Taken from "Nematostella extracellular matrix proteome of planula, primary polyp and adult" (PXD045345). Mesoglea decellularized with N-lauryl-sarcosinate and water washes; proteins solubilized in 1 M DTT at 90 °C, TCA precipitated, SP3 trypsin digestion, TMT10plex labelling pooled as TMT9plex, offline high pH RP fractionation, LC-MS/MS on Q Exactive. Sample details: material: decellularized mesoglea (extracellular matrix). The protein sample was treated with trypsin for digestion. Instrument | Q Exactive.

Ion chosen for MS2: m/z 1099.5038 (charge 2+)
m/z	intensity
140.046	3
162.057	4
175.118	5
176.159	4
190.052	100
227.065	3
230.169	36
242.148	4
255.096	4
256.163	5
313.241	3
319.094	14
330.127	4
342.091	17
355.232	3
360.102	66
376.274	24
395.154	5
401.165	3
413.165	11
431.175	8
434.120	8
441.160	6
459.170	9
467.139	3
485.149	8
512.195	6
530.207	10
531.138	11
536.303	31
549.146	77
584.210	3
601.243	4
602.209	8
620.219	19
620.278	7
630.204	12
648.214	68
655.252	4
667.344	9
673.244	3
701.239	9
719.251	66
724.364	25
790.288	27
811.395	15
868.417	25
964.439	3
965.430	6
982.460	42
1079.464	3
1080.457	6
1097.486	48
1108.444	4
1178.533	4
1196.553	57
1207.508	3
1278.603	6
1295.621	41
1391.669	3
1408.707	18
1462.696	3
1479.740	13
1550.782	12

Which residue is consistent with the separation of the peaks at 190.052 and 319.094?
The residue matching the gap of 129.042 is glutamate (E), residue mass 129.043.

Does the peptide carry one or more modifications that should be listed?
Modified: yes (acetylation on the N-terminus, oxidation on M1, carbamidomethylation on C17 and a TMT 6/10/11-plex tag on K18).

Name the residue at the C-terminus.
The residue is lysine (K).

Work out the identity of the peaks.
b1 (190.05); b4 (549.15); b5 (648.21); b6 (719.25); int(EDD) (360.10); y9 (1196.55); y8 (1097.49); y7 (982.46); y10 (1295.62); cleaved tag (230.17); y2 (536.30); b7 (790.29); y6 (868.42); y4 (724.36); y1 (376.27); a5 (620.22); y11 (1408.71); int(EDD-H2O) (342.09); y5 (811.40); b2 (319.09); y12 (1479.74); y13 (1550.78); b5-H2O (630.20); b4-H2O (531.14); b6-H2O (701.24); y3 (667.34); int(EDDV) (459.17); b4-CH4SO (485.15); b3 (434.12); y8-NH3 (1080.46); y7-NH3 (965.43); y10-NH3 (1278.60); int(AAL) (256.16); b2-CH4SO (255.10); b6-CH4SO (655.25); y9-H2O (1178.53); a1 (162.06); int(VAA) (242.15); int(DDV) (330.13); int(DDVA) (401.17); int(VAAL) (355.23); y11-NH3 (1391.67)

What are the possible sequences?
(+42.01)-M(+15.99)EDDVAALVVDNGSGMC(+57.02)K(+229.16) - secure, 99%